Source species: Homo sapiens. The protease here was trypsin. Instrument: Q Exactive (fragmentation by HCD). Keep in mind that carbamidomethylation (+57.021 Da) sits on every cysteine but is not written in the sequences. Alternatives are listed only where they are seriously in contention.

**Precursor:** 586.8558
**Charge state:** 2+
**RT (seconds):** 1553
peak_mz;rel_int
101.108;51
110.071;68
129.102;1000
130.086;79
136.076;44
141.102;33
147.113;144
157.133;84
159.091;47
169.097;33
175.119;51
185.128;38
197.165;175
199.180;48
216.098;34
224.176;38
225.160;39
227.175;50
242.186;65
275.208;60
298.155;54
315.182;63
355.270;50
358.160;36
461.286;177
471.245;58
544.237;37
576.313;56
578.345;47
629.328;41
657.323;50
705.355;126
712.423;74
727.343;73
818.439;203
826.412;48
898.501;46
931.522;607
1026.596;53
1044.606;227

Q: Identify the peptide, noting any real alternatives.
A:
  KILIEDWKK (confident, 99%)

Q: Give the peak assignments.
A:
| m/z | ion |
|---|---|
| 129.102 | y1-H2O |
| 931.522 | y7 |
| 1044.606 | y8 |
| 818.439 | y6 |
| 461.286 | y3 |
| 147.113 | y1 |
| 705.355 | y5 |
| 130.086 | y1-NH3 |
| 712.423 | b6 |
| 242.186 | b2 |
| 315.182 | int(WK) |
| 275.208 | y2 |
| 471.245 | int(LIED) |
| 576.313 | y4 |
| 1026.596 | b8 |
| 101.108 | a1 |
| 355.270 | b3 |
| 227.175 | int(IL) |
| 199.180 | int(IL-CO) |
| 578.345 | prec-NH3²⁺ |
| 159.091 | W immonium |
| 898.501 | b7 |
| 225.160 | b2-NH3 |
| 224.176 | b2-H2O |
| 544.237 | int(IEDW) |
| 358.160 | int(IED) |

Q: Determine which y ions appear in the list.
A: y1, y2, y3, y4, y5, y6, y7 and y8.

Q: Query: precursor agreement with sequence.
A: The error is +0.5 ppm relative to the theoretical m/z of 586.8555.

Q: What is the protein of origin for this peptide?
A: Glucosidase 2 subunit beta (PRKCSH, P14314), residues 142 to 150.

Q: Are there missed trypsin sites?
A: Yes: after K1 and K8 (2 in all).